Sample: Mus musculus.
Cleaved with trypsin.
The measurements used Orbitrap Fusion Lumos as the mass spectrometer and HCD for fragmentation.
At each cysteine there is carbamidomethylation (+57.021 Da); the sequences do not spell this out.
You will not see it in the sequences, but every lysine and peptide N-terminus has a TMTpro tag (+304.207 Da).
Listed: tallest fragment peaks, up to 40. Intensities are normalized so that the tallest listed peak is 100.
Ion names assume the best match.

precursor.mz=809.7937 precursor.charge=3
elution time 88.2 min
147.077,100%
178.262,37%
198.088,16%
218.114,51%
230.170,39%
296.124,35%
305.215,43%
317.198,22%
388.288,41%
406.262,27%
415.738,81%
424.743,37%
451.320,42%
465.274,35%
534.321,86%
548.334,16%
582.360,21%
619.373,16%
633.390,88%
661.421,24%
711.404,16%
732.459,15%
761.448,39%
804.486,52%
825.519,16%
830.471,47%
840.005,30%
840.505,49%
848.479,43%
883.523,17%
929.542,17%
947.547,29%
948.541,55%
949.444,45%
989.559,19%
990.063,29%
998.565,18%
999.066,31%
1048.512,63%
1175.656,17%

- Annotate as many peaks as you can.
  147.077 [y1], 218.114 [y2], 305.215 [whole tag], 406.262 [b1], 534.321 [b2], 548.334 [int DK], 619.373 [int DKA], 633.390 [b3], 661.421 [int IDK], 732.459 [int IDKA], 761.448 [b4], 804.486 [b9^2], 830.471 [b5-H2O], 840.005 [b10^2], 840.505 [b10^2 isotope], 848.479 [b5], 883.523 [b11^2], 929.542 [b6-H2O], 947.547 [b6], 989.559 [b13-H2O^2], 990.063 [b13-H2O^2 isotope], 998.565 [b13^2], 999.066 [b13^2 isotope], 1175.656 [b8]

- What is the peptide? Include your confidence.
  TQVQSVIDKASETLTAQ
Est. probability: 99%

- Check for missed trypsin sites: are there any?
  The chain stayed uncut after K9, which makes 1.

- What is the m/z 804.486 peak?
  It is b9^2 at m/z 804.486: the first 9 residues (TQVQSVIDK), charge 2+.

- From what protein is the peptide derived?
  Apolipoprotein A-I (Apoa1, Q00623), residues 248 to 264.